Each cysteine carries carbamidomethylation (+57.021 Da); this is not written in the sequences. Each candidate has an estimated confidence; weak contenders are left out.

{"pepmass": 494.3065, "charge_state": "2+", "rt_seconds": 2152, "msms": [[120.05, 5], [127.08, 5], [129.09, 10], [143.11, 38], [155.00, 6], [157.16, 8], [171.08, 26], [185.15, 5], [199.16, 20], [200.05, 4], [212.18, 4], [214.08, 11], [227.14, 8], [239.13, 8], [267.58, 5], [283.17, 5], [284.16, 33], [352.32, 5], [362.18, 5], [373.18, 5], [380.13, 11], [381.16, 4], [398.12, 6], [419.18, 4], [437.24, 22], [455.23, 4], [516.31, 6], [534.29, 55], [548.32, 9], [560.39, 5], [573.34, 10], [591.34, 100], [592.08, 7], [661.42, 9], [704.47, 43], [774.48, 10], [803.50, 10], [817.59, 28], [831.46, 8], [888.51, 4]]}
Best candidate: AVLLGPPGAGK[+8.0142]
Match confidence: 99%
Other possibilities: nothing close
Modified residues: a heavy SILAC label on K11 | Formula: C39[13C]6H78N10[15N]2O12 | Mass error: -2.0 ppm | Matched intensity: 67% | Cleavages seen: 8 of 10 | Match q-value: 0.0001 | Protein: Adenylate kinase 2, mitochondrial (AK2, P54819) | Position in protein: 18-28 | Order not shown by the fragments: A1-V2, P7-G8
Peaks accounted for: 143.11 -> a2; 155.00 -> y1; 171.08 -> b2; 212.18 -> y2; 267.58 -> y6(2+); 283.17 -> y3; 284.16 -> b3; 419.18 -> y5-18; 437.24 -> y5; 516.31 -> y6-18; 534.29 -> y6; 573.34 -> y7-18; 591.34 -> y7; 704.47 -> y8; 817.59 -> y9

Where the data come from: The sample was obtained from Homo sapiens. The study maps the human mitochondrial TOM complex interactome and identifies TRABD as a new interactor. In this dataset, HEK293 cells were treated with TRABD siRNA or non-targeting siRNA, SILAC labelled, and lysates were mixed to measure the effect of TRABD knockdown on the cellular proteome, in four biological replicates with a label switch. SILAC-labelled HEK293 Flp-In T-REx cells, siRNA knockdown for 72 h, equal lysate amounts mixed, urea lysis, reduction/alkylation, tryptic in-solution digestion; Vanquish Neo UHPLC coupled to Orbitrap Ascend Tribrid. Protease for the digest: trypsin. Instrument and fragmentation method: Orbitrap Ascend, HCD. Fragment m/z values are accurate only to about 0.5.